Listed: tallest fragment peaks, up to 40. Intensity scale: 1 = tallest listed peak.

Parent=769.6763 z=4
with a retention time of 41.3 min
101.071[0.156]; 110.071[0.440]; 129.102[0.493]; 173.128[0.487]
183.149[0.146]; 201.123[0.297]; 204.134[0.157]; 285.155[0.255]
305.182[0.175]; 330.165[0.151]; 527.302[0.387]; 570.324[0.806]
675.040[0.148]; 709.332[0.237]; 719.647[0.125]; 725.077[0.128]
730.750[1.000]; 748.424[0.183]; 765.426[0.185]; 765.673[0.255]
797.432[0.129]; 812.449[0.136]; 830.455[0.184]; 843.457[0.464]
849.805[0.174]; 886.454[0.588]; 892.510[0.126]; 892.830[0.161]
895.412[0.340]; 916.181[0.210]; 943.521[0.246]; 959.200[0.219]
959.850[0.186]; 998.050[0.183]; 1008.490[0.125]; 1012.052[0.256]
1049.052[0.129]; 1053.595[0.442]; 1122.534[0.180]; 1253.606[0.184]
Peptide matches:
* SLEAKLEDIRNLLIYNHPISSVPPATGK (confidence 0.90)
PTMs: none; Elemental formula: C138H227N37O42; Error: -0.1 ppm; Bond coverage: 12 of 27; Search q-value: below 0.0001; Protein: LicD family protein (Amuc_1746, B2UMK8); Protein positions: 37-64; Stretches of unproven order: S1-L2, L6-D8, I9-L13, I14-N16, P18-I19, S20-V22, P23-A25, G27-K28
Annotated peaks:
204.134	y2+
305.182	y3+
570.324	y6+
843.457	y9+
1053.595	y11+
527.302	y11++
730.750	y20+++
849.805	y23+++
892.510	y24+++
916.181	y25+++
959.200	y26+++
719.647	y26++++
201.123	b2+
330.165	b3+
886.454	b8+
748.424	b13++
943.521	b16++
1012.052	b17++
675.040	b17+++
129.102	y1-H2O+
173.128	a2+
765.426	precursor-NH3++++
110.071	imm. H
765.673	precursor-NH3++++ isotope
Looks chimeric with: GVQMNLWSTGWMK (2+, m/z 769.37): b3+ 285.155, y6+ 709.332, y7+ 895.412, y9+ 1122.534

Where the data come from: The material is from Akkermansia muciniphila ATCC BAA-835. The sample: strain: MucT (ATCC BAA-835); material: cells; medium: basal medium; treatment: vehicle control; time: 12 h. Digested with trypsin. Spectra were recorded on Orbitrap Exploris 480 using HCD fragmentation.